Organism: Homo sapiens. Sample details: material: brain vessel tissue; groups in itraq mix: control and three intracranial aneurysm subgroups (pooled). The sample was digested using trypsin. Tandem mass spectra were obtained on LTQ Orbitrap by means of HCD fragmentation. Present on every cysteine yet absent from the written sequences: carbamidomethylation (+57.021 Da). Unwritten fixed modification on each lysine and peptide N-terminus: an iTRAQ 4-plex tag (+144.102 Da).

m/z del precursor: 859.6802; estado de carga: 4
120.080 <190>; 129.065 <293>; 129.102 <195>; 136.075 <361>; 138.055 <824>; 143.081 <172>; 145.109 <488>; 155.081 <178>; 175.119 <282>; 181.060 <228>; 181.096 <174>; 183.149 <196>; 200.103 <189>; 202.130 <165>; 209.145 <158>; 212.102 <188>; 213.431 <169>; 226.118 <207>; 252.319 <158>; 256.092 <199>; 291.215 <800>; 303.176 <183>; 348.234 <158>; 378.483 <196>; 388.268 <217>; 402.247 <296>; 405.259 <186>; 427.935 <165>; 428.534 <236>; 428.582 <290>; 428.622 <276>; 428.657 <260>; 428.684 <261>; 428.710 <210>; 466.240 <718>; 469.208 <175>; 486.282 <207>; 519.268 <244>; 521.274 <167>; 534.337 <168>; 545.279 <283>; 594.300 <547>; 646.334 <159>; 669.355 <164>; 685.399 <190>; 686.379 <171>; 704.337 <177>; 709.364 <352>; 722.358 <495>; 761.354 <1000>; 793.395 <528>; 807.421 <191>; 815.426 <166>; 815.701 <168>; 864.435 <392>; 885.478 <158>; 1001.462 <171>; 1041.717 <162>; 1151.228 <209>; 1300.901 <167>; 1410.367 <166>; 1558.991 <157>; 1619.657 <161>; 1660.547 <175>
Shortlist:
1. QSGQTDPLQKEELQSGVDAANSAAQQYQR | strong, 90%
Modified residues: only the fixed ones
Monoisotopic mass: 3434.6906 Da
Precursor error: +0.3 ppm
Share of listed intensity explained: 34%
Bonds covered: 12 of 28
Source protein: Ras GTPase-activating-like protein IQGAP1 (IQGAP1, P46940)
Species: Homo sapiens
Measured neutral mass: 3434.692 Da
Order not shown by the fragments: Q1-Q4, P7-K10, L13-S22
Identified fragments:
136.075,immonium Y
145.109,cleaved tag
175.119,y1
303.176,y2
466.240,y3
545.279,b4
594.300,y4
646.334,b5
686.379,b10(2+)
722.358,y5
761.354,b6
793.395,y6
815.426,b12(2+)
864.435,y7